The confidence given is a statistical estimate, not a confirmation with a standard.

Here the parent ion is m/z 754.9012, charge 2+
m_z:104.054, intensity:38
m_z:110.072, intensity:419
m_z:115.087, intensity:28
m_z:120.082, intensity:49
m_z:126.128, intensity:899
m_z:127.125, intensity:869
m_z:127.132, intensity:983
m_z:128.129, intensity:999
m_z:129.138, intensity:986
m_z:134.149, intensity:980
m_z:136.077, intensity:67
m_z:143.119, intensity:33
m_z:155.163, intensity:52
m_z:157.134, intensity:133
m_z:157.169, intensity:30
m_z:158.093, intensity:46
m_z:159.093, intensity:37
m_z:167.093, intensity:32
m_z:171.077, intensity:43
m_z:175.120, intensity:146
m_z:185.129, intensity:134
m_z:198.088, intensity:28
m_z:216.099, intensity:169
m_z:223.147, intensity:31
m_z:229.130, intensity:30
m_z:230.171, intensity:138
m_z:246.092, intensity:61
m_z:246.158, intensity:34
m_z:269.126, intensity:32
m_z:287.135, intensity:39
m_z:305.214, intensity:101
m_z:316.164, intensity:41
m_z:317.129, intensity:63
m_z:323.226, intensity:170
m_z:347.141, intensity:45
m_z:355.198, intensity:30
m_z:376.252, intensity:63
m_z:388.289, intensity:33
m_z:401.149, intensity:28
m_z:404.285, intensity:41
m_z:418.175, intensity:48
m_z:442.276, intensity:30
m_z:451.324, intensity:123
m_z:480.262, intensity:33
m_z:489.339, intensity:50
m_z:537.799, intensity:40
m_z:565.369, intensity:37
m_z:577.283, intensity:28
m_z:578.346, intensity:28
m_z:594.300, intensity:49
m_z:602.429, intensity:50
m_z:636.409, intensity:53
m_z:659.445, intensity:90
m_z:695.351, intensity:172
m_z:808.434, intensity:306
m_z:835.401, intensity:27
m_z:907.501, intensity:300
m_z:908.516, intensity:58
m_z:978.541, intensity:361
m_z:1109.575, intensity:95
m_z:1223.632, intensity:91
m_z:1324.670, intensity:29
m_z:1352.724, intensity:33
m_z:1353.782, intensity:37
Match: LATNMAVITNFSAR
How sure: 99%
Not ruled out: none found
PTMs: none; Chemical formula: C65H109N19O20S; Theoretical neutral mass: 1507.7817 Da; Precursor error: +4.1 ppm; Explained intensity: 23%; Backbone bonds with an ion: 11 of 13; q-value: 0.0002; Order not shown by the fragments: L1-A2, F11-S12
Labelled peaks: [(175.120, "y_1"), (246.158, "y_2"), (480.262, "y_4"), (594.300, "y_5"), (695.351, "y_6"), (808.434, "y_7"), (907.501, "y_8"), (978.541, "y_9"), (1109.575, "y_10"), (1223.632, "y_11"), (1324.670, "y_12"), (185.129, "b_2"), (158.093, "y_1-NH3"), (229.130, "y_2-NH3"), (316.164, "y_3-NH3"), (577.283, "y_5-NH3"), (157.134, "a_2"), (269.126, "int(ATN-H2O)"), (287.135, "int(ATN)"), (317.129, "int(NMA)"), (347.141, "int(TNM)"), (418.175, "int(ATNM)"), (104.054, "immonium M"), (120.082, "immonium F")]

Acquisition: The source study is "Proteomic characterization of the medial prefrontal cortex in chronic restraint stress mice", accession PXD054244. Sample origin: Mus musculus. Conditions of this sample: material: medial prefrontal cortex. Digest: trypsin. Tandem mass spectra were obtained on Orbitrap Fusion Lumos.